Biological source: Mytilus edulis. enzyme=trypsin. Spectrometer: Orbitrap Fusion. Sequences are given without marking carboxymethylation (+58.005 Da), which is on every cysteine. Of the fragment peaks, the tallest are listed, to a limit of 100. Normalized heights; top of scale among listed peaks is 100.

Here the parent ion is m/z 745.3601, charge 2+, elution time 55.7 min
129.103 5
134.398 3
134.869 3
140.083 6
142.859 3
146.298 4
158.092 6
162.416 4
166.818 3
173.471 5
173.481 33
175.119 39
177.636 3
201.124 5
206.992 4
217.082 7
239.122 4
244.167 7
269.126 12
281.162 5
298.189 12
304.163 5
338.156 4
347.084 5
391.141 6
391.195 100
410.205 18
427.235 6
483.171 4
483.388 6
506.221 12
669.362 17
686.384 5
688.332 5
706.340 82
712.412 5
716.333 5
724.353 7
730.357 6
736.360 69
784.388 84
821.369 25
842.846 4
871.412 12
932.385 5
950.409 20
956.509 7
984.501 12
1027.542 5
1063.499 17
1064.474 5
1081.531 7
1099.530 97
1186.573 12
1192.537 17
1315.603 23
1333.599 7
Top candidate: [+27.9949]-IRELEDSLDSER
Est. probability: 0.85
PTMs: formylation on the N-terminus
Monoisotopic mass: 1488.7056 Da
Error: +0.0 ppm
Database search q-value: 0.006
Ions assigned: 158.09 -> y1-NH3 | 175.12 -> y1 | 201.12 -> SL internal | 217.08 -> SE internal | 281.16 -> b2-NH3 | 298.19 -> b2 | 304.16 -> y2 | 391.20 -> y3 | 410.21 -> b3-NH3 | 427.24 -> b3 | 506.22 -> y4 | 669.36 -> b5 | 688.33 -> y6-H2O | 706.34 -> y6 | 736.36 -> p-H2O^2 | 784.39 -> b6 | 821.37 -> y7 | 871.41 -> b7 | 950.41 -> y8 | 956.51 -> a8 | 984.50 -> b8 | 1063.50 -> y9 | 1081.53 -> b9-H2O | 1099.53 -> b9 | 1186.57 -> b10 | 1192.54 -> y10 | 1315.60 -> b11